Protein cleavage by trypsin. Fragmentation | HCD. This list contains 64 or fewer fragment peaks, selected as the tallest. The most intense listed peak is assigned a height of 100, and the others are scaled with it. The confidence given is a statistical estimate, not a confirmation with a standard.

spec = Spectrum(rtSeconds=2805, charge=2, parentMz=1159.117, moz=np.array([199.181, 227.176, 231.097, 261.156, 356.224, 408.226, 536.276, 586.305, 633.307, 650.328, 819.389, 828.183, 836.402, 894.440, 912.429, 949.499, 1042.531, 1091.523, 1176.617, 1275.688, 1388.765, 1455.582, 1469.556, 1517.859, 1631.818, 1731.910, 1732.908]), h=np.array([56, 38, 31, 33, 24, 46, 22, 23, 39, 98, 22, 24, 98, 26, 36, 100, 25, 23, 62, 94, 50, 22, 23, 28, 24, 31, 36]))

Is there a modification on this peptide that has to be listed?
No modifications to list.

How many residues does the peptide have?
The peptide has 19 residues.

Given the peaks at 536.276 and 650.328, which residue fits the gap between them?
That is a gap of 114.052, so it matches asparagine (N) (residue mass 114.043).

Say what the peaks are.
y2 261.16 | y3 408.23 | y4 536.28 | y5 650.33 | y6 836.40 | y7 949.50 | y9 1176.62 | y10 1275.69 | y11 1388.77 | y14 1731.91 | b2 227.18 | b3 356.22 | b5 586.31 | b9 1042.53 | y5-NH3 633.31 | y6-NH3 819.39 | b8-NH3 912.43 | a2 199.18 | int. ET 231.10 | y14+i 1732.91

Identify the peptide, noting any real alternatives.
LLETETNQIVNILWNQFNK
Estimated confidence: 99%
Could also be: none

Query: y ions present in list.
y2, y3, y4, y5, y6, y7, y9, y10, y11 and y14.

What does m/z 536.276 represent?
The ion observed at m/z 536.276 is y4. It represents the last 4 residues (QFNK), charge 1+.